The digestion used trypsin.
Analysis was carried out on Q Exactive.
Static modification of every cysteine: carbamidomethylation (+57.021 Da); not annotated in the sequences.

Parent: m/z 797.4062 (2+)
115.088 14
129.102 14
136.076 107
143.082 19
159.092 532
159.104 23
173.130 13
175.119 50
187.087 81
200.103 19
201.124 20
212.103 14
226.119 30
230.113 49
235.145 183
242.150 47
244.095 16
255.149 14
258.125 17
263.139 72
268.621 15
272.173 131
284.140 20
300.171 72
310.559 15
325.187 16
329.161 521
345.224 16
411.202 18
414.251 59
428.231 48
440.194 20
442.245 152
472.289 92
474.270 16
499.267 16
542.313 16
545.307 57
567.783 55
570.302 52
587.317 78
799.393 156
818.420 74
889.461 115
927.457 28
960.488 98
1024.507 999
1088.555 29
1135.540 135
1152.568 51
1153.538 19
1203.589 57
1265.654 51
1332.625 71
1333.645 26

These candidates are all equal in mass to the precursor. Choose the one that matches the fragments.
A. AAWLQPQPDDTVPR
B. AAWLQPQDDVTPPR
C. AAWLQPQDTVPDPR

A, that is, AAWLQPQPDDTVPR. How many b and y ions does each candidate match? 13 for A, 11 for B and 11 for C.

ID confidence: 99%
Fragment assignments: 175.119 y1; 272.173 y2; 472.289 y4; 587.317 y5; 799.393 y7; 927.457 y8; 1024.507 y9; 1152.568 y10; 1265.654 y11; 143.082 b2; 329.161 b3; 442.245 b4; 570.302 b5; 255.149 y2-NH3; 1135.540 y10-NH3; 567.783 y10-H2O^2; 115.088 a2; 414.251 a4; 542.313 a5; 173.130 internal-TV-CO; 201.124 internal-TV; 226.119 internal-QP; 242.150 internal-LQ; 258.125 internal-AW; 300.171 internal-WL; 428.231 internal-WLQ; 499.267 internal-AWLQ; 159.092 imm(W)
Likely co-fragmented peptide: YVEDQAACIAEAVR (2+), giving 263.139 b2; 345.224 y3; 474.270 y4; 545.307 y5; 818.420 y7; 889.461 y8; 960.488 y9; 1088.555 y10; 1332.625 y12